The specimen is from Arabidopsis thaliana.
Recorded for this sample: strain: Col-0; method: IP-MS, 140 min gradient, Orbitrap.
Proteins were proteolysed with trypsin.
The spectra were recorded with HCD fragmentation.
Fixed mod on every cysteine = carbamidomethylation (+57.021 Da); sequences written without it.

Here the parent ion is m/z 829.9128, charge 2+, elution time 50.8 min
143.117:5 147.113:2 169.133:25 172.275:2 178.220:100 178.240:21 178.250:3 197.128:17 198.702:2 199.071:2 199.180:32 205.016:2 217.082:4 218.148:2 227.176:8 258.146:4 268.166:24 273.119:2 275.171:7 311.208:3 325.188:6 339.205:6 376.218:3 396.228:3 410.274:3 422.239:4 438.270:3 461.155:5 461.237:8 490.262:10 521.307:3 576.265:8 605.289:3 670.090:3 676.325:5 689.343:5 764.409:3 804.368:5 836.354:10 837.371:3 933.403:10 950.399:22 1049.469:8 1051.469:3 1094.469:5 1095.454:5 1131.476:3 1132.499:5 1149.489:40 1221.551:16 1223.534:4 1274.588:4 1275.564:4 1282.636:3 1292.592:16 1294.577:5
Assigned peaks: y1 = 147.113 | y2 = 218.148 | y3 = 275.171 | y4 = 376.218 | y5 = 490.262 | y6 = 605.289 | y7 = 676.325 | y8 = 836.354 | y9 = 950.399 | y10 = 1049.469 | y12 = 1221.551 | y13 = 1292.592 | b3 = 268.166 | b5 = 438.270 | y3-NH3 = 258.146 | y11-H2O = 1132.499 | y13-H2O = 1274.588 | y13-NH3 = 1275.564 | a2 = 143.117 | a5 = 410.274 | int NTG = 273.119 | int PVAA = 339.205
Best hit: GLPVAATVNCADNTGAK, 0.99
Explained intensity: 32%
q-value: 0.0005
Precursor neutral mass: 1657.811 Da
Cleavage: one end was not made by the enzyme
Stretches of unproven order: G1-P3, A6-T7